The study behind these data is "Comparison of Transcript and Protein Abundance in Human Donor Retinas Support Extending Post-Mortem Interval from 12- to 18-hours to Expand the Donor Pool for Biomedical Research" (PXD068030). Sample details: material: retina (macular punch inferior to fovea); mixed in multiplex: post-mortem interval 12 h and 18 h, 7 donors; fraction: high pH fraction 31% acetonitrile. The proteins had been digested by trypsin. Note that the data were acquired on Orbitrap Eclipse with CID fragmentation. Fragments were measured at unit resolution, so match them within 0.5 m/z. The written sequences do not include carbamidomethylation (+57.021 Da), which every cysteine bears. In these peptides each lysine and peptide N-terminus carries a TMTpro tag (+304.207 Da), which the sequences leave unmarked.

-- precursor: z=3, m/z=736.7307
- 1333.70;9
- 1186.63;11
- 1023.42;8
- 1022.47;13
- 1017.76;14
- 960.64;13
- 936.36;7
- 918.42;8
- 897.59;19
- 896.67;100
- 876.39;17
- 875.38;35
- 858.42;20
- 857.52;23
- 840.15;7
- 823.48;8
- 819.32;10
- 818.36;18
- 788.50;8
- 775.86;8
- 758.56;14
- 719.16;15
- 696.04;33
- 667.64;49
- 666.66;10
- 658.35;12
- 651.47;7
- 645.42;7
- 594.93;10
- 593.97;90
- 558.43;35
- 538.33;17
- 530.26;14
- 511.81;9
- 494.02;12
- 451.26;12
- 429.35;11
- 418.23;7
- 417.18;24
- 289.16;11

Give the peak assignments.
| m/z | ion |
|---|---|
| 289.16 | y2 |
| 417.18 | y3 |
| 530.26 | y4 |
| 658.35 | y5 |
| 818.36 | y6 |
| 875.38 | y7 |
| 1022.47 | y8 |
| 511.81 | y8++ |
| 418.23 | b1 |
| 645.42 | b3 |
| 758.56 | b4 |
| 857.52 | b5 |
| 494.02 | b6++ |
| 558.43 | b7++ |
| 1186.63 | b8 |
| 593.97 | b8++ |
| 1333.70 | b9 |
| 667.64 | b9++ |
| 696.04 | b10++ |
| 775.86 | b11++ |
| 840.15 | b12++ |
| 896.67 | b13++ |
| 960.64 | b14++ |
| 1017.76 | b15++ |
| 429.35 | b5++ or y7-H2O++ |
| 819.32 | y6 M+1 |
| 876.39 | y7 M+1 |
| 1023.42 | y8 M+1 |

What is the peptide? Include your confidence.
LQVLVEEAFGCQLQNR
Assignment confidence: secure
Alternative assignments: none close

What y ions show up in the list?
y2, y3, y4, y5, y6, y7 and y8.